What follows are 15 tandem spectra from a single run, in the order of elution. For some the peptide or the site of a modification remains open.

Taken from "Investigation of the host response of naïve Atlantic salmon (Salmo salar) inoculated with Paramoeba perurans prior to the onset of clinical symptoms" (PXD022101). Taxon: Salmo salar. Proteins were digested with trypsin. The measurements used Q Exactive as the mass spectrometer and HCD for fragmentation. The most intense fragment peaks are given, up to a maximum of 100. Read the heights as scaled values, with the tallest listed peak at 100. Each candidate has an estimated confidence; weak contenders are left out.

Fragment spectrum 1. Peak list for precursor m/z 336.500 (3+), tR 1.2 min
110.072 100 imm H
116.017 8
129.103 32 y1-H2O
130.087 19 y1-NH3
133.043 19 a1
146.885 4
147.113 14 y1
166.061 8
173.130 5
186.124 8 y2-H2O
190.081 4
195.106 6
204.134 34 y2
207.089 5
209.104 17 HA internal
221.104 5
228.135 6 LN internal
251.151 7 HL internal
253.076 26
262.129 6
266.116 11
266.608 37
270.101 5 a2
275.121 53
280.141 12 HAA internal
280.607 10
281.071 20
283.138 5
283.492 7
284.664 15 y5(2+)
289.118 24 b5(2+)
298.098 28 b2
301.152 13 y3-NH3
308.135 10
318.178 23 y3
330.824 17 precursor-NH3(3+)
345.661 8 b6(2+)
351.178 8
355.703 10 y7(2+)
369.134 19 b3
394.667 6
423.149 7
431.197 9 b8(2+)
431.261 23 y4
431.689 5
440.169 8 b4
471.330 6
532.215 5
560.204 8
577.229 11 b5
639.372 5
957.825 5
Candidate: C[Carbamidomethyl]HAAHLNGK
Chance of being right: 0.99

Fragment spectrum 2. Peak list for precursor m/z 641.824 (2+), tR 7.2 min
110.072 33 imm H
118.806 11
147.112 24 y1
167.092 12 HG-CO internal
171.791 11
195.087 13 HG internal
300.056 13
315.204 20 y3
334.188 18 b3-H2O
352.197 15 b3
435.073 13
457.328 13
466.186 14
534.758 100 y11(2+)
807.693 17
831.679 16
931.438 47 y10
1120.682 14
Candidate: ITHGQTGGESPAK
Chance of being right: 0.90

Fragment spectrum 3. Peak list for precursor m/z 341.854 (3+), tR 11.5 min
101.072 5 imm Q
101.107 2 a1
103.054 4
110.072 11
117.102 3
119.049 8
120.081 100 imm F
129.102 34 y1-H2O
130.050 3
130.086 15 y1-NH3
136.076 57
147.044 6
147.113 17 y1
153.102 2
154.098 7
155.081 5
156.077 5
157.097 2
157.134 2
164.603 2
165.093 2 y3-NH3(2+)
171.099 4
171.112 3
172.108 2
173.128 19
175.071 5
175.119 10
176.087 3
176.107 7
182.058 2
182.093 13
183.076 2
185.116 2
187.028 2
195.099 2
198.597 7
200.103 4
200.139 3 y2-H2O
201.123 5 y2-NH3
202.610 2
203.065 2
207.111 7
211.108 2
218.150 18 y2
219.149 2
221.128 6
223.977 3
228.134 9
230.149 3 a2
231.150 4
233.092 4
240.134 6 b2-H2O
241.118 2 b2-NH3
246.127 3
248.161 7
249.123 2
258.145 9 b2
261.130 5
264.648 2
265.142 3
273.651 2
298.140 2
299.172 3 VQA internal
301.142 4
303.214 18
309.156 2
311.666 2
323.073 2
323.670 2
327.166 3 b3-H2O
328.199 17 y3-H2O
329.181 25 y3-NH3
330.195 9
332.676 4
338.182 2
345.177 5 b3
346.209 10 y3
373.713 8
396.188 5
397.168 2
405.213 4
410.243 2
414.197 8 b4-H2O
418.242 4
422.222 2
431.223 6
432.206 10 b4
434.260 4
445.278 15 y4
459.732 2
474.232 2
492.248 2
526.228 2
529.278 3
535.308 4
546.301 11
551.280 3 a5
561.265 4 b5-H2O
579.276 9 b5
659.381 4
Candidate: KESSFVQAK
Chance of being right: 0.99

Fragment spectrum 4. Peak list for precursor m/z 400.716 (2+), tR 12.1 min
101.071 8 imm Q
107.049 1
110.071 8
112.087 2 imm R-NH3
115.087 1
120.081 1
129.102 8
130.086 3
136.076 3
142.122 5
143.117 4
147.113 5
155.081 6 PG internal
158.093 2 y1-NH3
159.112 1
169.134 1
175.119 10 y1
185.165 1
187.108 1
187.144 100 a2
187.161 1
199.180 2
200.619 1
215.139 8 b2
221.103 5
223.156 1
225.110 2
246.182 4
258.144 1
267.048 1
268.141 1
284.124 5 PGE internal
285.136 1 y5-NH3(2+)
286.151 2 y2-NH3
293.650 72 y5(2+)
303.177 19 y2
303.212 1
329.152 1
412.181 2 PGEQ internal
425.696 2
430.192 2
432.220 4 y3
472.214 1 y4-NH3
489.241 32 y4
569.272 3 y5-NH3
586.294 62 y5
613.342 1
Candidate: TIPGEQR
Chance of being right: 0.99

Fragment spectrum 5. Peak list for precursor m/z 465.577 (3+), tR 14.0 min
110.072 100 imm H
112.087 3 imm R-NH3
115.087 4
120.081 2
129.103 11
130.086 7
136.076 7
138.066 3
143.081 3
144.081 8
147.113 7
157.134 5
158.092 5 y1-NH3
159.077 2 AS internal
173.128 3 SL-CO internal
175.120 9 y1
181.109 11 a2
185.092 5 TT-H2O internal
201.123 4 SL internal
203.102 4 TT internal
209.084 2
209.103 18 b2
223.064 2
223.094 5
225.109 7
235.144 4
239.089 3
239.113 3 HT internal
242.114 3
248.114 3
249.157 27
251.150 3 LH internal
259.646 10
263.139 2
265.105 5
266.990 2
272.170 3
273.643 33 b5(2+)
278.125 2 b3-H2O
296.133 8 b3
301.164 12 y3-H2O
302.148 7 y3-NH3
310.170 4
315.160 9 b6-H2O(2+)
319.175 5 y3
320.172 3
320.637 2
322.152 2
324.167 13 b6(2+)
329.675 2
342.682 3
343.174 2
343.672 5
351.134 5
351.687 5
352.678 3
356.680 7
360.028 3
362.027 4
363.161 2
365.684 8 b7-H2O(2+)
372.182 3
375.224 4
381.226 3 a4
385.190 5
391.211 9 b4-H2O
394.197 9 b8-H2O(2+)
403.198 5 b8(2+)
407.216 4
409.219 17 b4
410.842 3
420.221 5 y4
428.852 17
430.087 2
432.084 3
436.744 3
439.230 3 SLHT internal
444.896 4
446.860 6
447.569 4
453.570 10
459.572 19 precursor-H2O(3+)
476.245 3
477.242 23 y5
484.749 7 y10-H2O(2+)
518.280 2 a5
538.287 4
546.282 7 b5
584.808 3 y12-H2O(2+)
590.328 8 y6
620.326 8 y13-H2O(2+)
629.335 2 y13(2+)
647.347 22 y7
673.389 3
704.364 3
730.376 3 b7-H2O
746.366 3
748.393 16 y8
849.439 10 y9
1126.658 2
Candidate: HASLHTTGLGTGSR
Chance of being right: 0.99

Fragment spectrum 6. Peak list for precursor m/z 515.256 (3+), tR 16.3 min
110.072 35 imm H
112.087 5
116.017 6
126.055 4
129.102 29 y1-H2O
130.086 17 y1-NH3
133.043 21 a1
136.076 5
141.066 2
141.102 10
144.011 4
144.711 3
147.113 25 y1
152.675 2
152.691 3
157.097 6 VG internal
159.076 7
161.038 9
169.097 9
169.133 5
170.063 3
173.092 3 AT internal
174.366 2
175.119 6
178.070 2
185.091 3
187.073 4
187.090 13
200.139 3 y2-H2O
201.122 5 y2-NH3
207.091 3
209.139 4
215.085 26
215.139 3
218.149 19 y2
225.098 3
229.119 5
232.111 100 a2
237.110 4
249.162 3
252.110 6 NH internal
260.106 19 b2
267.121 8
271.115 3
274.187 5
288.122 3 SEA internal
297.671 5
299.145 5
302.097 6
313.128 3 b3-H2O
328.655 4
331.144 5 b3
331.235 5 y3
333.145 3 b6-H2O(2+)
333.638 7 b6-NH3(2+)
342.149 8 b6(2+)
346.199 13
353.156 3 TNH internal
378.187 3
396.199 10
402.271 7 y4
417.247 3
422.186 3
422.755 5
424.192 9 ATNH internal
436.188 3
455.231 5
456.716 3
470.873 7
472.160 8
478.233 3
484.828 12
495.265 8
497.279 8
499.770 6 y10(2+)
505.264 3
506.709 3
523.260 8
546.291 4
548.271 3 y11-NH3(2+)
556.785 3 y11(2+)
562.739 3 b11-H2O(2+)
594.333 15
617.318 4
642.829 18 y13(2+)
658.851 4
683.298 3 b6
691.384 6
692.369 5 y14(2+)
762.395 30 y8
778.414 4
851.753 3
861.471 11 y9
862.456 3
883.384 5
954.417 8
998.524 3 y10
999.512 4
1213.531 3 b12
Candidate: C[Carbamidomethyl]VATNHVGSSEALAK
Chance of being right: 0.99

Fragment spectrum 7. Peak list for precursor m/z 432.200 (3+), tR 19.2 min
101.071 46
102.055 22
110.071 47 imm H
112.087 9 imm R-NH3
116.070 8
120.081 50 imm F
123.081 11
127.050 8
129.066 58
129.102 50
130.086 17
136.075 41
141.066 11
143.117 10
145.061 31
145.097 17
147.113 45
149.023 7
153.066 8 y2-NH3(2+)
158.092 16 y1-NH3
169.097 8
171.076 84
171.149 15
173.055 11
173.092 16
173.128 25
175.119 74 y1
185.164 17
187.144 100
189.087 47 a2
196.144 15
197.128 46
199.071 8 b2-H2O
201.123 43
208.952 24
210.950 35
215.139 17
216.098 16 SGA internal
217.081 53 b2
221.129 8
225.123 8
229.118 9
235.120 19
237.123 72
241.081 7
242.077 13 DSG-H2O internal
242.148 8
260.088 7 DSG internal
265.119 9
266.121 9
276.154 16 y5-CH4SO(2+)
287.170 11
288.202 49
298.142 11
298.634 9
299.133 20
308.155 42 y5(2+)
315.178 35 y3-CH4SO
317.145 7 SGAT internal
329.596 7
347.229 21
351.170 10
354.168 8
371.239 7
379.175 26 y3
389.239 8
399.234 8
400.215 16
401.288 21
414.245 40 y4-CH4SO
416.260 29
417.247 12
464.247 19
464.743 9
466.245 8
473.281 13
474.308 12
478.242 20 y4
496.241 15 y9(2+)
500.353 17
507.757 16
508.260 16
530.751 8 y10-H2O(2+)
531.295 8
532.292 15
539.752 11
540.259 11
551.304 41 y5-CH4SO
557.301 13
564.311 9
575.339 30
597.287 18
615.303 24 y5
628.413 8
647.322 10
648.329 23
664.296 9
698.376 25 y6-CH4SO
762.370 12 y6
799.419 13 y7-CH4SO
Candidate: TDSGATFHVGM[Oxidation]R
Chance of being right: 0.99

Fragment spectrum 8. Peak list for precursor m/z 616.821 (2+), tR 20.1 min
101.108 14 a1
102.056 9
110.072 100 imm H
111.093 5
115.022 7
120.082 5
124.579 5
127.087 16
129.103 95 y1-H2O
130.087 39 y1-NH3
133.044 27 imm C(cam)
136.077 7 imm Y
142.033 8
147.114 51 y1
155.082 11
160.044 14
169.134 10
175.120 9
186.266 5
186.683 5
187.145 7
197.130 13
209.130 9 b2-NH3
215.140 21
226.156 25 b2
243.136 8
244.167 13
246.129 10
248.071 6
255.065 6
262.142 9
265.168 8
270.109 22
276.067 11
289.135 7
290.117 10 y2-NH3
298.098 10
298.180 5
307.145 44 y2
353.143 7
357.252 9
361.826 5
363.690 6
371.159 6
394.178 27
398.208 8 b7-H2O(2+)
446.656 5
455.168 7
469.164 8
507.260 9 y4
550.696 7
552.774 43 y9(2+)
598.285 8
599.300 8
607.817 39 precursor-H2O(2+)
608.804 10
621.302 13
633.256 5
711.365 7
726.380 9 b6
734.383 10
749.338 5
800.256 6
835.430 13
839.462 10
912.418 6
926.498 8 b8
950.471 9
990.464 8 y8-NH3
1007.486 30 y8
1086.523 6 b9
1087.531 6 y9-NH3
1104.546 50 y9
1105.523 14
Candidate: KPHSYLSLC[Carbamidomethyl]K
Chance of being right: 0.85
Alternative assignments: other - 0.15

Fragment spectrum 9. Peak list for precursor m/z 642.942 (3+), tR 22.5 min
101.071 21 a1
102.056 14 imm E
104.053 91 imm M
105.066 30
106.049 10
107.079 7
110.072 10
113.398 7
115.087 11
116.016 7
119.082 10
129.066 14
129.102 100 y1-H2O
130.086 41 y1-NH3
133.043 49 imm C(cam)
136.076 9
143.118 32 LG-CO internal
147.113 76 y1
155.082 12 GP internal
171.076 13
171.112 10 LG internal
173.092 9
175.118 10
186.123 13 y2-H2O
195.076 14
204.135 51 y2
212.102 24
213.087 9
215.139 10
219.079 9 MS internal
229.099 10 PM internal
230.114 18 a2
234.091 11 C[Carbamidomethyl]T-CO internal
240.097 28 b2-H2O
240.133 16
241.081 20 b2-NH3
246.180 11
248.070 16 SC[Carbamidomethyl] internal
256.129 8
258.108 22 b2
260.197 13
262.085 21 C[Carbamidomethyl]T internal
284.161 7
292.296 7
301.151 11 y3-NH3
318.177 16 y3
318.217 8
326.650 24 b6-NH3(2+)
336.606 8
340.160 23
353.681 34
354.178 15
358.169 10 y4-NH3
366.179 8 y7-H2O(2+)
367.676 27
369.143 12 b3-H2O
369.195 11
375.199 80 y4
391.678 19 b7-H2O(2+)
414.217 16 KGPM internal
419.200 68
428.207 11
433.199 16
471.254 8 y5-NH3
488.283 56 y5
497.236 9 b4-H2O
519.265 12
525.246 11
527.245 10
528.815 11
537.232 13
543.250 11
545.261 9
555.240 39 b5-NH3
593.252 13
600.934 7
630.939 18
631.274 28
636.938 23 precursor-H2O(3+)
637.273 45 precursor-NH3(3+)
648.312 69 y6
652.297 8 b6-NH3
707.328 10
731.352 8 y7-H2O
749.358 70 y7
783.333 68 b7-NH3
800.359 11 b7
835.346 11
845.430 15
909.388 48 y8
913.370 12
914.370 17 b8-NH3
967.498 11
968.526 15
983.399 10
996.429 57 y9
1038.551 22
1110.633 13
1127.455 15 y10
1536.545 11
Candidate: QEEKGPMMSC[Carbamidomethyl]TC[Carbamidomethyl]LGNGK
Chance of being right: 0.99

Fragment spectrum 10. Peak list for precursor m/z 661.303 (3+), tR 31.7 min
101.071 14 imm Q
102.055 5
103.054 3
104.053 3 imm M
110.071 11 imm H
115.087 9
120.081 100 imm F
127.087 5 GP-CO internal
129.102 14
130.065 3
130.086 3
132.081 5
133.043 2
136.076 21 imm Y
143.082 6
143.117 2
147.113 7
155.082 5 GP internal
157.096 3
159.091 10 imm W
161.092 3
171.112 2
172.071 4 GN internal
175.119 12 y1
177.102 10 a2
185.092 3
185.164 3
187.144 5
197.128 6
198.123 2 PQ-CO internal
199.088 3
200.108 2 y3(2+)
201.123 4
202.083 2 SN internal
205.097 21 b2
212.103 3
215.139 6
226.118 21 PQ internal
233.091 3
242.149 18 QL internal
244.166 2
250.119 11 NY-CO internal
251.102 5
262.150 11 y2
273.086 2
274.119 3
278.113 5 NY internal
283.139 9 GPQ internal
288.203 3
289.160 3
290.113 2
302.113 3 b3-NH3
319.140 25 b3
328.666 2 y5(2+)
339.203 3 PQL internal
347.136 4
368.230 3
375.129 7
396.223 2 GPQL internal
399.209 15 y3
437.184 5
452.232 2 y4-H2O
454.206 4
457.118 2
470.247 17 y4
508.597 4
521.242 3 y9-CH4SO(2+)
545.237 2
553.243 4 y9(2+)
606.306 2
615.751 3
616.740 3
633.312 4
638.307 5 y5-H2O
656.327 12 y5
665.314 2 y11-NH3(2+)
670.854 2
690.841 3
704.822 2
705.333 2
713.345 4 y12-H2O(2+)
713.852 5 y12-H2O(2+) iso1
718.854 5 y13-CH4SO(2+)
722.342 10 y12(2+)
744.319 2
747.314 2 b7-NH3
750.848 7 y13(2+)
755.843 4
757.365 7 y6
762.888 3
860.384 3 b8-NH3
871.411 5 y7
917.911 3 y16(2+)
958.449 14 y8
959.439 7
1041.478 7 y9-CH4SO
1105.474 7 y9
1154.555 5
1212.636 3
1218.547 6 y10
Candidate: FGNYGPQLM[Oxidation]SNTWAHSR
Chance of being right: 0.99

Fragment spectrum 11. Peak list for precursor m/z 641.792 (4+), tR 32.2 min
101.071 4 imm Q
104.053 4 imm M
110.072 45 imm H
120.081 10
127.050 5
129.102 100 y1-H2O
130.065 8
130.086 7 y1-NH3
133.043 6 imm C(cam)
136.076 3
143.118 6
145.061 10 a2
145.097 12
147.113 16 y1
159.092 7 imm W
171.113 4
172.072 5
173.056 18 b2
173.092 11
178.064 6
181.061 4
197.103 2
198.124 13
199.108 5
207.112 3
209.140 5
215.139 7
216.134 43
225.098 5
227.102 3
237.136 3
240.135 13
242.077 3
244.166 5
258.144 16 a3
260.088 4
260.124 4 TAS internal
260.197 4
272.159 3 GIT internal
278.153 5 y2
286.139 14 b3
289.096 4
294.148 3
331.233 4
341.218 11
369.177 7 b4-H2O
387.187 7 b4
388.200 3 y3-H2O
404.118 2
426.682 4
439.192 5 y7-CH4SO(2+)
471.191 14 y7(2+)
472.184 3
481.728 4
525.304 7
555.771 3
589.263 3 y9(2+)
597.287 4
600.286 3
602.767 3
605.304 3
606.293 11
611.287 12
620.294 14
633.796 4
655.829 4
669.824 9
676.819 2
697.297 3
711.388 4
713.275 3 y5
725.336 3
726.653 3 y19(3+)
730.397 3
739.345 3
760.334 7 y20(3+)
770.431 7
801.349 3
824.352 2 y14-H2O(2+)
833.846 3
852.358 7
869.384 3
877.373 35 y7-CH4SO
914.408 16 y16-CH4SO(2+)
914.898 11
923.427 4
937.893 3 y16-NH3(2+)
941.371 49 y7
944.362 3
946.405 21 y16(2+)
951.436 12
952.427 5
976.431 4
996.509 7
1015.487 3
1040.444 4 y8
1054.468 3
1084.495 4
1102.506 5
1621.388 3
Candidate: DGITASKPEGTGWSHVPMC[Carbamidomethyl]M[Oxidation]QMK
Chance of being right: 0.75
Alternative assignments: DGITASKPEGTGWSHVPM[Oxidation]C[Carbamidomethyl]MQMK - 0.10; other - 0.15
Localization is not certain.

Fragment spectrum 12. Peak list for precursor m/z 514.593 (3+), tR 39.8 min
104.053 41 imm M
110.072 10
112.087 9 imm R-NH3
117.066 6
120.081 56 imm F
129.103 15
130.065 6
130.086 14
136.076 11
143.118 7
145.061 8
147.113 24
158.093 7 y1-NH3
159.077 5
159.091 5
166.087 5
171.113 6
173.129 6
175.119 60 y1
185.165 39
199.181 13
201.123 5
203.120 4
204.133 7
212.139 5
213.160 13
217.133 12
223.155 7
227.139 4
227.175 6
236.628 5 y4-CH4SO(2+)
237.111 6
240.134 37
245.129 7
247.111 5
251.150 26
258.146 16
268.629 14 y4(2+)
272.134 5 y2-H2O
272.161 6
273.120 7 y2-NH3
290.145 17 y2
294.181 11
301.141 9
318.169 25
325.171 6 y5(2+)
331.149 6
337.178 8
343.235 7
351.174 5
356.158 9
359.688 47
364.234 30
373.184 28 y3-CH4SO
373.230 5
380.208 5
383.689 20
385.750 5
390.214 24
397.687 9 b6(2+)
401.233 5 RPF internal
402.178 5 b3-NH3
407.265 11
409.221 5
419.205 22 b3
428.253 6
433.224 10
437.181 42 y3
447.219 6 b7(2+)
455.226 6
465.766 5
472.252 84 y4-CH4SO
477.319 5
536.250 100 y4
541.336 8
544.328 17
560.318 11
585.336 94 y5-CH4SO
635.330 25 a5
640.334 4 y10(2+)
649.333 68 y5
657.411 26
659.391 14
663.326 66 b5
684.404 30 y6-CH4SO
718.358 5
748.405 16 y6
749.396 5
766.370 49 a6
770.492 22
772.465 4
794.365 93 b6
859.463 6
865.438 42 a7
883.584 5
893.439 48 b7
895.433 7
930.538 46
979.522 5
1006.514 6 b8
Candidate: FDRPFMVIVM[Oxidation]DR
Chance of being right: 0.99
Apparently also in the isolation window: GSLIIHLFK, 2+, precursor 514.32. Ions: 145.061 is b2, 147.113 is y1, 258.146 is b3, 294.181 is y2, 407.265 is y3, 544.328 is y4, 657.411 is y5, 770.492 is y6

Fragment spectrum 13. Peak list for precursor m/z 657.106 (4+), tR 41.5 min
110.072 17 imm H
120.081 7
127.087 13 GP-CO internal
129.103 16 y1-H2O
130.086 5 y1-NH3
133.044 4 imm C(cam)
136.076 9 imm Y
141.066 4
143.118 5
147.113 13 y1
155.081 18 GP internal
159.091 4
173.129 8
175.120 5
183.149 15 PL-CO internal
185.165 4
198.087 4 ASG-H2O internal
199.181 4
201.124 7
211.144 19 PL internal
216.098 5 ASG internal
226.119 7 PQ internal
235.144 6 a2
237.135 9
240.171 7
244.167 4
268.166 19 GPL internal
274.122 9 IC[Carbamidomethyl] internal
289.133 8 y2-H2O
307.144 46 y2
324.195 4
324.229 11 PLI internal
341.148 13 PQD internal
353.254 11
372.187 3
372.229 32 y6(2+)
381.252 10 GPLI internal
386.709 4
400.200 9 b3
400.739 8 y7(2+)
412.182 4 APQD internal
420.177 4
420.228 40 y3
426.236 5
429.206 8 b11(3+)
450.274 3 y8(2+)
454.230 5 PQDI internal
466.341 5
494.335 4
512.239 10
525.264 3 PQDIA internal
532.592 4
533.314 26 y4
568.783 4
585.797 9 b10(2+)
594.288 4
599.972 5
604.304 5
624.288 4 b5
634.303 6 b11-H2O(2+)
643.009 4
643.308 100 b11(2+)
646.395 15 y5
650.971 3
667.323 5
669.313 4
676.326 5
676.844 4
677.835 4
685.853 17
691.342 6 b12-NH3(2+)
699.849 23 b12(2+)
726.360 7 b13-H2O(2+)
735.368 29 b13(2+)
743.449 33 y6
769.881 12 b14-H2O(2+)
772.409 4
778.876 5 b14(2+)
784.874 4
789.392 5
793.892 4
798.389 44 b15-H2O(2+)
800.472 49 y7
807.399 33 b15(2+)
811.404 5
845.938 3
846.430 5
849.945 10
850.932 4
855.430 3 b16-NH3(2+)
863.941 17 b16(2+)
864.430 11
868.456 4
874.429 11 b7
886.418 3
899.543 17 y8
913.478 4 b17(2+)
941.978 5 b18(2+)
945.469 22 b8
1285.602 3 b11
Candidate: VYHSHLHAPQDIASGLVGPLIIC[Carbamidomethyl]K
Chance of being right: 0.99

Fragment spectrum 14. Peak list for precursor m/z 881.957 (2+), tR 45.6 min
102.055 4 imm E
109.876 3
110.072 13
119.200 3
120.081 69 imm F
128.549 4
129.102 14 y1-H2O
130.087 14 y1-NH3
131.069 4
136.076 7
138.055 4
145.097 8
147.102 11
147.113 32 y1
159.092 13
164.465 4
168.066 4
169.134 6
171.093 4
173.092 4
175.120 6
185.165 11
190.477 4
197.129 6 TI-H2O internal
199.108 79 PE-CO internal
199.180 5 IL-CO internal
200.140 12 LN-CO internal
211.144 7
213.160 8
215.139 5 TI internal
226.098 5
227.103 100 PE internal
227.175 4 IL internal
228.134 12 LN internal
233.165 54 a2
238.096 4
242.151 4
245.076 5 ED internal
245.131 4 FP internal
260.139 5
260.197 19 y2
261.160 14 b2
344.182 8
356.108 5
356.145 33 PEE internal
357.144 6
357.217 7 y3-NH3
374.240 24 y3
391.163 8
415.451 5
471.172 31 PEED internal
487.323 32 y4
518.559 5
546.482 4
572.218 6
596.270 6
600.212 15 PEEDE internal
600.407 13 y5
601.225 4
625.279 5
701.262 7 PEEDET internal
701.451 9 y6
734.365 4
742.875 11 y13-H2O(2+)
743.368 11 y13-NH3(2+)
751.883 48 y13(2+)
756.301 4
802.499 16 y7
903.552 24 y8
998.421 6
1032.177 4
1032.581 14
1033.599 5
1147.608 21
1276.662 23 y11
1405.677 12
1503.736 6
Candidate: LFPEEDETTTILNIK
Chance of being right: 0.99

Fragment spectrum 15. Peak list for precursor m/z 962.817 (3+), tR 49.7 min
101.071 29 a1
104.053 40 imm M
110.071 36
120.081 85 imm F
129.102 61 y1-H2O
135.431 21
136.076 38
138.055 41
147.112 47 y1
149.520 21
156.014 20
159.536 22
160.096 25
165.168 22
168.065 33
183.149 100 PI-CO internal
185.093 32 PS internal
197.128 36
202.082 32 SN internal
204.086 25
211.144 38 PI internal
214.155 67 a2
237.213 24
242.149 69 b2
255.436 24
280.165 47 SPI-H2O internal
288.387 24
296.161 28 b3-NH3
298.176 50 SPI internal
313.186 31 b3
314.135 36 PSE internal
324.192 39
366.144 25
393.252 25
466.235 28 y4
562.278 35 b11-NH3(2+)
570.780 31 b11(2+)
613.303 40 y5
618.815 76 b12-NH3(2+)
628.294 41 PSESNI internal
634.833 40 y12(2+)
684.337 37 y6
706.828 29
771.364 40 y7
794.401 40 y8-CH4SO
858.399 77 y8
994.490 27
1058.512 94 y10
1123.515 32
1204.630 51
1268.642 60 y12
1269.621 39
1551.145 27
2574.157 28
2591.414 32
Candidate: QLAQGKPSESNIFMSPISISSAFAM[Oxidation]TK
Chance of being right: 0.90